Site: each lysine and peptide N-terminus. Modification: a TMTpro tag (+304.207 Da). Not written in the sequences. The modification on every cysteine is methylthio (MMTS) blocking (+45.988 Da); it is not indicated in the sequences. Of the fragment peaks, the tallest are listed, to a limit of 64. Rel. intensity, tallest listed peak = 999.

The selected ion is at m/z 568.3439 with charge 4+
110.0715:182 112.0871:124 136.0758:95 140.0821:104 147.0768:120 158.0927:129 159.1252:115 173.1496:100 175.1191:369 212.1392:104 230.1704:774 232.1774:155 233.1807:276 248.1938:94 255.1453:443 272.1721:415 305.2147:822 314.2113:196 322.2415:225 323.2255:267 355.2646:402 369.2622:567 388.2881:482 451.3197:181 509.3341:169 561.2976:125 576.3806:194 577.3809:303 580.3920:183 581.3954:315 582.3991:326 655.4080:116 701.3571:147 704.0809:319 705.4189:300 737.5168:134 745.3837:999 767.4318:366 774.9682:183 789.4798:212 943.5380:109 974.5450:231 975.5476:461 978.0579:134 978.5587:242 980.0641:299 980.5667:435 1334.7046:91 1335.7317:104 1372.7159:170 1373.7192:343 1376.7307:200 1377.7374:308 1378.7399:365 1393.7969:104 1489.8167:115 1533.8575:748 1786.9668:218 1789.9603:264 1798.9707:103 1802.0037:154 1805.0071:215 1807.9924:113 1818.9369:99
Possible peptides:
1) KPTSAKPSSTTPR: 0.99
Molecular formula: C81[13C]21H175N21[15N]6O29
Monoisotopic mass: 2269.3576 Da
Mass error: -4.9 ppm
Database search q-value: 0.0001
Organism: Homo sapiens
Stretches of unproven order: P2-K6, P7-S8, S9-T11
Assignments: 175.1191 = y(1), 272.1721 = y(2), 561.2976 = y(5), 745.3837 = y(7), 1533.8575 = y(12), 767.4318 = y(12)++, 737.5168 = b(1), 369.2622 = b(1)++, 509.3341 = b(6)+++, 158.0927 = y(1)-NH3, 255.1453 = y(2)-NH3, 789.4798 = int PTSAK, 112.0871 = imm R-NH3, 305.2147 = cleaved tag

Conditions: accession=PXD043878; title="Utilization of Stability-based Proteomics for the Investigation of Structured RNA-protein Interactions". Sample from Homo sapiens. Cleavage enzyme: trypsin. Mass spectrometer Orbitrap Exploris 480, fragmentation HCD.